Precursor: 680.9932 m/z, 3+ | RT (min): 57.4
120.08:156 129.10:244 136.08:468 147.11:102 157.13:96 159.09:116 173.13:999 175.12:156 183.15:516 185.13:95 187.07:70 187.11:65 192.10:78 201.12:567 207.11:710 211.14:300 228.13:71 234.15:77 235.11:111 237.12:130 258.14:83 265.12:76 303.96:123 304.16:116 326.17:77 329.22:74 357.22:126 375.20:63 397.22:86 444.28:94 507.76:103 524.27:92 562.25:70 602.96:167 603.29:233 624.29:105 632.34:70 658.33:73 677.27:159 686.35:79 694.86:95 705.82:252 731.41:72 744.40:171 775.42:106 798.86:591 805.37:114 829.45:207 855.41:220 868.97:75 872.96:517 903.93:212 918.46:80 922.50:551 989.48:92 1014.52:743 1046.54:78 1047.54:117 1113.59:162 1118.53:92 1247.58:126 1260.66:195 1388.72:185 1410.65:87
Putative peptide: SFPLWYEEALKDEEER
Chance of being right: 99%
Modified residues: none | Theoretical neutral mass: 2039.9476 Da | Precursor mass error: +5.0 ppm | Share of listed intensity explained: 37% | Bonds covered: 13 of 15 | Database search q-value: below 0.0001 | Observed mass: 2039.958 Da
Assignments: 120.08 [Imm-F] | 136.08 [Imm-Y] | 159.09 [Imm-W] | 175.12 [y1] | 207.11 [a2] | 235.11 [b2] | 304.16 [y2] | 357.22 [internal-LKD] | 562.25 [y4] | 602.96 [y14(3+)] | 603.29 [y14(3+) 13C] | 624.29 [y10(2+)] | 677.27 [y5] | 705.82 [y11(2+)] | 798.86 [y12(2+)] | 805.37 [y6] | 855.41 [y13(2+)] | 903.93 [y14(2+)] | 918.46 [y7] | 989.48 [y8] | 1118.53 [y9] | 1247.58 [y10] | 1410.65 [y11]

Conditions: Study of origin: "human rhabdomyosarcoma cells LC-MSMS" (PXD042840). Origin (species): Homo sapiens. The digestion used trypsin. Instrument and fragmentation method: Q Exactive HF, HCD.